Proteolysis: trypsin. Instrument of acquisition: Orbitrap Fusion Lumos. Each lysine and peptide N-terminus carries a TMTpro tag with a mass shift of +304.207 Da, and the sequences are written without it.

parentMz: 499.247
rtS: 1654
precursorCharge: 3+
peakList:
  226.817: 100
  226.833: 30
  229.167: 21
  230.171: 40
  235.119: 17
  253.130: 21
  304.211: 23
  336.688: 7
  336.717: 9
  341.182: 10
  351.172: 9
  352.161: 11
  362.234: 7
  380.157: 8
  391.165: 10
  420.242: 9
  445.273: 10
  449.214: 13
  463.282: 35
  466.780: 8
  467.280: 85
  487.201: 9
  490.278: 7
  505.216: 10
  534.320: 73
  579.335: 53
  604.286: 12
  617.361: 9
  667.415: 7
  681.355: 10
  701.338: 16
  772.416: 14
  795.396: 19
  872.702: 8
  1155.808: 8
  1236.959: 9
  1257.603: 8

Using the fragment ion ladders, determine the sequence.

The precursor appears at m/z 499.247 with charge 3+; its neutral mass is 1494.719 Da.

y-ion series, C-terminus onward, starting at 19.018 (water plus a proton):
y2 253.130: +234.112 = maybe A + Y, or F + S, or H + P; order not shown
y4 505.216: +252.086 = maybe D + H; order not shown
y5 604.286: +99.070 = V
y6 701.338: +97.052 = P
Difference between MH+ and the last y ion: 794.39 = a gap (residues unknown)

With a proton (1.007) as the starting point, the b ladder from the N-terminus reads:
b1 362.234: +361.227 = G with the terminal +304.21
b2 463.282: +101.048 = T
b3 534.320: +71.038 = A
b4 681.355: +147.035 = M(+15.99)
b5 795.396: +114.041 = N

From these steps alone: GTAM[Oxidation]NPV[gap 252.086][gap 234.112].

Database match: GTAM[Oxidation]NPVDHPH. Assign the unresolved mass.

252.086 Da is DH, whose residues add up to 252.086.
234.112 Da is PH, whose residues add up to 234.112.
Whole peptide: calculated 1494.721 Da, measured 1494.719.

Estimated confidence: very high
Peak annotations: 235.119 -> y2-H2O | 253.130 -> y2 | 351.172 -> y6++ | 352.161 -> int(VDH) | 362.234 -> b1 | 445.273 -> b2-H2O | 449.214 -> int(PVDH) | 463.282 -> b2 | 487.201 -> y4-H2O | 505.216 -> y4 | 534.320 -> b3 | 604.286 -> y5 | 617.361 -> b4-CH4SO | 681.355 -> b4 | 701.338 -> y6 | 795.396 -> b5